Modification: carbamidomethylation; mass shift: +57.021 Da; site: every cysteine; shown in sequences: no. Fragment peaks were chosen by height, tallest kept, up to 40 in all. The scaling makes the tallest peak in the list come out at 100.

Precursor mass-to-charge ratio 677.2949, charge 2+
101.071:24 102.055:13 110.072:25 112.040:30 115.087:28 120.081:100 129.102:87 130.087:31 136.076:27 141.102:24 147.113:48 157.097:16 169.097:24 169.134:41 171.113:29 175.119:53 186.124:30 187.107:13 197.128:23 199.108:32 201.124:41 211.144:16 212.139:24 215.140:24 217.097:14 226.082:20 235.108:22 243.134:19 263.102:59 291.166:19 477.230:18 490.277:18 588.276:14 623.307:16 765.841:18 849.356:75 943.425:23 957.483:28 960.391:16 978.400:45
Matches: {"FDIEGADEADGSK": 0.99}
Mods: none | Formula: C56H84N14O25 | Calculated mass: 1352.5732 Da | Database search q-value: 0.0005 | Protein: Retinoblastoma-associated protein (Rb1, P13405) | Order not fixed by the main ion series: F1-D2, G5-E8, A9-D10, G11-S12
Peak identities: imm. E 102.055 | imm. F 120.081 | y1-H2O 129.102 | y1-NH3 130.087 | y1 147.113 | a2 235.108 | b2 263.102 | y3 291.166 | y5 477.230 | y9 849.356 | y10-H2O 960.391 | y10 978.400

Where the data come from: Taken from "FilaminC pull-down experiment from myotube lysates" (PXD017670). Species in the dataset: Homo sapiens and Mus musculus. Experimental condition: strain: C2 myotubes; material: myotube lysate pull-down eluate (gel band). Cleaved with trypsin. The mass spectrometer was Q Exactive. The software merged each recognised isotope cluster into one peak at charge 1.